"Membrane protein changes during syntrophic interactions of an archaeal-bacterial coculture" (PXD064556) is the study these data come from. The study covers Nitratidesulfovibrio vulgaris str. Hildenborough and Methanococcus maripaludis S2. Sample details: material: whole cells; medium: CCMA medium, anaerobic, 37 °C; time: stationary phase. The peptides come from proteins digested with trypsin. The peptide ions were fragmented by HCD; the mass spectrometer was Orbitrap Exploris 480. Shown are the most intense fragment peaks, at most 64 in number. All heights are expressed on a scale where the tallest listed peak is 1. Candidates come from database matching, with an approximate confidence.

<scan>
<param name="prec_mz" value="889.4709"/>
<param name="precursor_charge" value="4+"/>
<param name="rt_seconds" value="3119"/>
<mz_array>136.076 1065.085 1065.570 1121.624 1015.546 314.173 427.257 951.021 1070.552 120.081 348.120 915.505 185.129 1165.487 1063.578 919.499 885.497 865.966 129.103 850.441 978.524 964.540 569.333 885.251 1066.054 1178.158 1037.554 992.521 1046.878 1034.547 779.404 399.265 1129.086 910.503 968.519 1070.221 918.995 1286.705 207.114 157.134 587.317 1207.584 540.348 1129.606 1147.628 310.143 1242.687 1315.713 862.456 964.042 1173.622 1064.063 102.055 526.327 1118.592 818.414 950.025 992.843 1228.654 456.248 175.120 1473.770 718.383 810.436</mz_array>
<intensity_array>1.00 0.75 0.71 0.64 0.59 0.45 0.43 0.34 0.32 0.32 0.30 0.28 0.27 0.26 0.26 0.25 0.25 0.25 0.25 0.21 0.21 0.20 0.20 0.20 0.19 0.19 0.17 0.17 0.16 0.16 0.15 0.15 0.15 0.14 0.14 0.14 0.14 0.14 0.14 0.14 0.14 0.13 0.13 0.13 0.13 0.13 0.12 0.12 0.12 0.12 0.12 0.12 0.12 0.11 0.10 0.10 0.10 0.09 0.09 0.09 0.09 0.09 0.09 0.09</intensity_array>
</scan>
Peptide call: ISATIVKHAMTADPVTVTPETAIDEIASLMVDSK, 0.60 or another sequence or form, 0.40
Neutral mass: 3553.854 Da
Peak labels:
| m/z | ion |
|---|---|
| 779.40 | y7 |
| 850.44 | y8 |
| 1207.58 | y11 |
| 919.00 | b18++ |
| 992.84 | b29+++ |
| 129.10 | y1-H2O |
| 810.44 | b16-NH3++ |
| 910.50 | b18-NH3++ |
| 102.06 | E immonium |
| 919.50 | b18++ M+1 |